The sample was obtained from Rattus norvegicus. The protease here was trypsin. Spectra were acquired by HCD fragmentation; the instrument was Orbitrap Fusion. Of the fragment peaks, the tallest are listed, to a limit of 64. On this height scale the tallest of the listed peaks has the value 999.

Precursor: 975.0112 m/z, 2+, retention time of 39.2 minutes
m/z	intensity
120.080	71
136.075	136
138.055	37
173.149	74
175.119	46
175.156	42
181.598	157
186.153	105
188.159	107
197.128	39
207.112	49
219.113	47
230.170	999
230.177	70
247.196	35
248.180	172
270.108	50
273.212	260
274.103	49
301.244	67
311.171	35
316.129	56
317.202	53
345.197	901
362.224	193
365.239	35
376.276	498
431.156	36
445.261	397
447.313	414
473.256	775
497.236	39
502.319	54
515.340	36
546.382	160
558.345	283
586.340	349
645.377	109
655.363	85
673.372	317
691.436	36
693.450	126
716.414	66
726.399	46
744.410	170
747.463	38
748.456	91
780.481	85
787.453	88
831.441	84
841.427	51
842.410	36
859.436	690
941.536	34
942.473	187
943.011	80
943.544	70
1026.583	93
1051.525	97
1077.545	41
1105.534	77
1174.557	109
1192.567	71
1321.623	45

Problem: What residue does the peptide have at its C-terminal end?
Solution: Lysine, i.e. K.

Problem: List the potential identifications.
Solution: (tmt)-DQLSADM(ox)YSFVAK(tmt) (prob. 99%)

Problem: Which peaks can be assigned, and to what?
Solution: 376.28 -> y1 | 447.31 -> y2 | 546.38 -> y3 | 693.45 -> y4 | 780.48 -> y5 | 943.54 -> y6 | 345.20 -> b1 | 473.26 -> b2 | 586.34 -> b3 | 673.37 -> b4 | 744.41 -> b5 | 859.44 -> b6 | 1026.58 -> y7-CH4SO | 655.36 -> b4-H2O | 726.40 -> b5-H2O | 841.43 -> b6-H2O | 842.41 -> b6-NH3 | 942.47 -> b7-CH4SO | 1105.53 -> b8-CH4SO | 1192.57 -> b9-CH4SO | 317.20 -> a1 | 445.26 -> a2 | 558.35 -> a3 | 645.38 -> a4 | 716.41 -> a5 | 831.44 -> a6 | 943.01 -> prec-CH4SO(2+) | 274.10 -> int(SAD) | 497.24 -> int(YSFV) | 120.08 -> imm(F) | 136.08 -> imm(Y) | 230.17 -> cleaved tag